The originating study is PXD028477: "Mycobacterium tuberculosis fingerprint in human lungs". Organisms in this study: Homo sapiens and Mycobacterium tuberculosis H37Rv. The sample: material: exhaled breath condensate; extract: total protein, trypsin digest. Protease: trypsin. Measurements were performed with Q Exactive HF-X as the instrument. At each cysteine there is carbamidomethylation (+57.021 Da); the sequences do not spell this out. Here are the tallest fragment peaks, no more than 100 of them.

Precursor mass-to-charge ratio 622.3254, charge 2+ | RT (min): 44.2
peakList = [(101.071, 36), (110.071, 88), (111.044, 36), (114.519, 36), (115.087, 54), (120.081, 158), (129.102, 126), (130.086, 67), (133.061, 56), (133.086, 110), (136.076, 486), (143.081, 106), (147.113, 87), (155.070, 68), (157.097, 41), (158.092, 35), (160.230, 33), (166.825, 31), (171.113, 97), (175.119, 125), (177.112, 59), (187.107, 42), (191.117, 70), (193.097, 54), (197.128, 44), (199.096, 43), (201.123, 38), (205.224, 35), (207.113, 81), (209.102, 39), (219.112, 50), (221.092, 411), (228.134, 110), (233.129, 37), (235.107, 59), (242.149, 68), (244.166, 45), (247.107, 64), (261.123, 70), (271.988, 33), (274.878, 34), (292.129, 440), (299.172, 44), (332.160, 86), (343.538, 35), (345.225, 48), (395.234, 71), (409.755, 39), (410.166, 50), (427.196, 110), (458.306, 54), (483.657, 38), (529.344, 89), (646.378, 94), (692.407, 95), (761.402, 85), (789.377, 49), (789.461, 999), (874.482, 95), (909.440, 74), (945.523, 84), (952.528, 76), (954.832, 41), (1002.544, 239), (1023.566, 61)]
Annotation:
* 175.119 = y1+ +R
* 345.225 = y3+ +AV
* 458.306 = y4+ +I
* 529.344 = y5+ +A
* 692.407 = y6+ +Y
* 789.461 = y7+ +P
* 395.234 = y7++
* 952.528 = y8+ +Y
* 1023.566 = y9+ +A
* 221.092 = b2+ +YG
* 292.129 = b3+ +A
* 158.092 = y1-NH3+
* 193.097 = a2+
* 171.113 = int(AV)
* 207.113 = int(AY-CO)
* 233.129 = int(YP-CO)
* 235.107 = int(AY)
* 261.123 = int(YP)
* 332.160 = int(AYP)
* 136.076 = immonium Y
Interpretation: YGAYPYAIAVR [0.99]
Elemental formula: C60H86N14O15 | From protein: NAD-specific glutamate dehydrogenase (gdh, O53203) | Species: Mycobacterium tuberculosis | Residues the ladder does not order: Y1-G2, A9-V10